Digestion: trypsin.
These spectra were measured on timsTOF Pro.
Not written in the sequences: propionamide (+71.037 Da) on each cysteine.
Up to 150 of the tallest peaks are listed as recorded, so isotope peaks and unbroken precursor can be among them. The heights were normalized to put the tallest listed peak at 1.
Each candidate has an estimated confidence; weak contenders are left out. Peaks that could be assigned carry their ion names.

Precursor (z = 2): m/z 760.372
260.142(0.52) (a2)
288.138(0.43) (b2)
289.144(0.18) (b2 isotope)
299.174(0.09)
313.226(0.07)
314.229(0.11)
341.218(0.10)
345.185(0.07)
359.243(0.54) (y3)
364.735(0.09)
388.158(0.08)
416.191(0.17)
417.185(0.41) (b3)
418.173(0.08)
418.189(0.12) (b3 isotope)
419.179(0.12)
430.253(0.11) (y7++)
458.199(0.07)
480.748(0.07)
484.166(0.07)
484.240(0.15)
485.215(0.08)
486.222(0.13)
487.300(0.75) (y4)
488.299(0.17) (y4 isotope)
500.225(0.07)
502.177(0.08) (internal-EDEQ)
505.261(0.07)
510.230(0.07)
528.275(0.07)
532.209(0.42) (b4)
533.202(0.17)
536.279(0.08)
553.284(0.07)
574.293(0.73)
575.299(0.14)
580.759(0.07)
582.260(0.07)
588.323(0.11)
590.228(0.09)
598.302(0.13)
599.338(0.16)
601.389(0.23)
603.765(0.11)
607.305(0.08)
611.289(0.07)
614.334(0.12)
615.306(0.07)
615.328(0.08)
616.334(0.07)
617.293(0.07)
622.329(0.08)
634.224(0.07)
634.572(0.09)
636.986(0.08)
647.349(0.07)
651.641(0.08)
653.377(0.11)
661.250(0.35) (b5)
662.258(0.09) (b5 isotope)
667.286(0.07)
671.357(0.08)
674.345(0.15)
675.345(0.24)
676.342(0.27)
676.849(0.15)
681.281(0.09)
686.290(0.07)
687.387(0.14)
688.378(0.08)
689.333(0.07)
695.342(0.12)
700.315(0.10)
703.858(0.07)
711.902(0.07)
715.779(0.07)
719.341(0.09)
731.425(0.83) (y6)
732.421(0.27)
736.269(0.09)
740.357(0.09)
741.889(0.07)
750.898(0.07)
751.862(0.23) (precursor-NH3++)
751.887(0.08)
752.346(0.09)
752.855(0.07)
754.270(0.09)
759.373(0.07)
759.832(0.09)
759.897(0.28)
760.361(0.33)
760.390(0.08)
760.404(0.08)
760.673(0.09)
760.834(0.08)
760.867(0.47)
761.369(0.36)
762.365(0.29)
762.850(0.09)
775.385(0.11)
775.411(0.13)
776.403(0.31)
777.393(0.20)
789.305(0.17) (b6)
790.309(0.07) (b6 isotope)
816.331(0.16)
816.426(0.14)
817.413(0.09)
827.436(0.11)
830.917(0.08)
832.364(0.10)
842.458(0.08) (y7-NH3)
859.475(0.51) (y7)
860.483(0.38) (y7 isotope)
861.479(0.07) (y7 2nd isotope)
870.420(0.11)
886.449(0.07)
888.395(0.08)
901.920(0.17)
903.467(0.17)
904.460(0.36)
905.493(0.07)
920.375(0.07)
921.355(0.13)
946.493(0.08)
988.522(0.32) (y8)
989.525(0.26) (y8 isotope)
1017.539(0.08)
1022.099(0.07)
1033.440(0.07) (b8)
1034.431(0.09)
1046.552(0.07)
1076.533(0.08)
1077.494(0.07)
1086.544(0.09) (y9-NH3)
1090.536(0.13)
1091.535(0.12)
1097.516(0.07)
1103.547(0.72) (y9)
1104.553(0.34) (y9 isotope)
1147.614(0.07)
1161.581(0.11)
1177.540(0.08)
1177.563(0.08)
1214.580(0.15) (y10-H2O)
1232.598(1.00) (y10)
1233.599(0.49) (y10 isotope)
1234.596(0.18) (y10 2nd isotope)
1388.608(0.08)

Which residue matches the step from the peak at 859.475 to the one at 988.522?
Difference 129.047, in line with glutamate (E) (residue mass 129.043).

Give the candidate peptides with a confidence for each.
CLEDEQMLQAIR, probability 99%

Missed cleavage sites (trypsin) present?
No site was missed.